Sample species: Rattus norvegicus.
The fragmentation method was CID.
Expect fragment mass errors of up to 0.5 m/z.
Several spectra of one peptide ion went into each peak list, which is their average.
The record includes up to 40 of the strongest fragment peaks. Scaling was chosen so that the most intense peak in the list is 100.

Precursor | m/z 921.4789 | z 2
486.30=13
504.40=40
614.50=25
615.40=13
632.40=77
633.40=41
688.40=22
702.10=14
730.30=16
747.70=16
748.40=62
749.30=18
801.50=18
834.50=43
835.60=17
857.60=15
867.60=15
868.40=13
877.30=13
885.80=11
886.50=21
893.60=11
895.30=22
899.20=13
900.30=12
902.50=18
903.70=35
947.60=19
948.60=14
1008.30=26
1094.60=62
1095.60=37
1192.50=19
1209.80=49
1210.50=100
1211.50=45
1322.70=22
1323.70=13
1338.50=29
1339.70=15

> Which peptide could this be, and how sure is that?
PGFSMLDFLSDKPFIK, near certain, 99%

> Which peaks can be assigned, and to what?
y4 = 504.40; y5 = 632.40; y7 = 834.50; y8 = 947.60; y9 = 1094.60; y10 = 1209.80; y11 = 1322.70; b7 = 748.40; b8 = 895.30; b9 = 1008.30; b11 = 1210.50; b12 = 1338.50; y4-H2O = 486.30; y5-H2O = 614.50; b7-H2O = 730.30; b8-H2O = 877.30; b11-H2O = 1192.50; b7 isotope = 749.30; y7 isotope = 835.60; y8 isotope = 948.60; b11 isotope = 1211.50; y11 isotope = 1323.70; b12 isotope = 1339.70